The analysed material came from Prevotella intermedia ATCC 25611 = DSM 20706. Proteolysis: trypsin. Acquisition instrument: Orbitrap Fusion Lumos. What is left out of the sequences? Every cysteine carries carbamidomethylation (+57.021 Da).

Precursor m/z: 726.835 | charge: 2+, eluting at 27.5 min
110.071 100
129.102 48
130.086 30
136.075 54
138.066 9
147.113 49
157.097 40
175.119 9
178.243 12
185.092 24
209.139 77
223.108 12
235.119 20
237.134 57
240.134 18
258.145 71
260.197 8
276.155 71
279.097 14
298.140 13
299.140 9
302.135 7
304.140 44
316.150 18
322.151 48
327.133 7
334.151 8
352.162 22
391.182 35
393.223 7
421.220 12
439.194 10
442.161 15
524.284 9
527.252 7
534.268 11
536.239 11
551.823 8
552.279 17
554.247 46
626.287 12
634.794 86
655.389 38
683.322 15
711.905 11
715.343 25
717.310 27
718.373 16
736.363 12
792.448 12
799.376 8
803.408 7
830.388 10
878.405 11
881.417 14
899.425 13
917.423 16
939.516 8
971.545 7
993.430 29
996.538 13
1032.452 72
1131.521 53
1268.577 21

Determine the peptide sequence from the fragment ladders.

A precursor at m/z 726.835 with charge 2+ means a neutral mass of 1451.655 Da.

From the C-terminus, the y series, with water plus one proton (19.018) as its origin:
y1 147.113: +128.095 = K
y2 276.155: +129.042 = E
y3 391.182: +115.027 = D
y4 554.247: +163.065 = Y
y5 717.310: +163.063 = Y
y6 830.388: +113.078 = L/I
y7 917.423: +87.035 = S
y8 1032.452: +115.029 = D
y9 1131.521: +99.069 = V
y10 1268.577: +137.056 = H
MH+ exceeds the last y ion by 184.09, corresponding to a gap consistent with P + S

b ladder from the N-terminus, baseline proton = 1.007:
b2 185.092: +184.085 = a gap consistent with P + S
b3 322.151: +137.059 = H
b4 421.220: +99.069 = V
b5 536.239: +115.019 = D
b7 736.363: +200.124 = a gap consistent with L/I + S, or T + V
b8 899.425: +163.062 = Y

Partial sequence: {184.085}HVDSLYYDEK. Read L as L or I.

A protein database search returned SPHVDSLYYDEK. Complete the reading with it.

SP weighs 184.085, for the gap of 184.085.
Whole peptide: calculated 1451.657 Da, measured 1451.655.

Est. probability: 99%
Assigned peaks: 110.071 = imm(H) | 634.794 = y10^2 | 209.139 = internal-HV-CO | 1032.452 = y8 | 258.145 = y2-H2O | 276.155 = y2 | 237.134 = internal-HV | 136.075 = imm(Y) | 1131.521 = y9 | 147.113 = y1 | 322.151 = b3 | 129.102 = y1-H2O | 554.247 = y4 | 304.140 = b3-H2O | 157.097 = a2 | 391.182 = y3 | 130.086 = y1-NH3 | 717.310 = y5 | 185.092 = b2 | 352.162 = internal-HVD | 1268.577 = y10 | 235.119 = internal-PH | 316.150 = internal-DSL | 917.423 = y7 | 683.322 = y11^2 | 442.161 = internal-YYD | 279.097 = internal-YD | 881.417 = b8-H2O | 899.425 = b8 | 298.140 = internal-DSL-H2O | 736.363 = b7 | 421.220 = b4 | 626.287 = y10-NH3^2 | 536.239 = b5 | 439.194 = internal-HVDS | 830.388 = y6 | 299.140 = internal-YY-CO | 327.133 = internal-YY | 393.223 = a4 | 302.135 = internal-VDS | 527.252 = internal-SLYY
Likely interfering peptide: KDVDGFHPINVGR, 2+, precursor 727.38. Ions: 175.119 = y1 | 655.389 = y6 | 792.448 = y7 | 799.376 = b7 | 939.516 = y8 | 996.538 = y9